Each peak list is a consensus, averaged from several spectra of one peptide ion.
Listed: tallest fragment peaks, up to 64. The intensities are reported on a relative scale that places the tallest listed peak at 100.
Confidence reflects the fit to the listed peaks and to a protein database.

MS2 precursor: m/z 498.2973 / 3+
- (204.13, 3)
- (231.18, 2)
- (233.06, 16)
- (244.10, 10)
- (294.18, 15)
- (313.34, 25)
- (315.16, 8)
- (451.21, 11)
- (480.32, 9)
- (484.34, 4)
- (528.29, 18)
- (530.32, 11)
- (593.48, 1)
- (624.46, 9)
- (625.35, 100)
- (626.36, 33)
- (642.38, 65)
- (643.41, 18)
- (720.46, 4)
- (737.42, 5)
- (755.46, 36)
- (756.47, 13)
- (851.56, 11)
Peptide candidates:
1. KDTLAILLPYAFK, probability 99%
Molecular formula: C73H117N15O18 | Matched intensity: 84% | Bonds covered: 6 of 12 | Protein match: Arginine ABC transporter permease protein ArtM (artM, P0AE30) | Species: Escherichia coli
Ions assigned:
- (204.13, 3) ?
- (231.18, 2) ?
- (233.06, 16) ?
- (244.10, 10) b2
- (294.18, 15) y2
- (313.34, 25) y5++ or b6-NH3++
- (315.16, 8) ?
- (451.21, 11) ?
- (480.32, 9) ?
- (484.34, 4) ?
- (528.29, 18) y4
- (530.32, 11) ?
- (593.48, 1) ?
- (624.46, 9) b6-H2O
- (625.35, 100) y5
- (626.36, 33) y5 iso1
- (642.38, 65) b6
- (643.41, 18) b6 iso1
- (720.46, 4) ?
- (737.42, 5) b7-H2O
- (755.46, 36) b7
- (756.47, 13) b7 iso1
- (851.56, 11) y7

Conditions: The biological source of the sample is Escherichia coli. Dissociation method: HCD. Fragment tolerance: 0.5 m/z.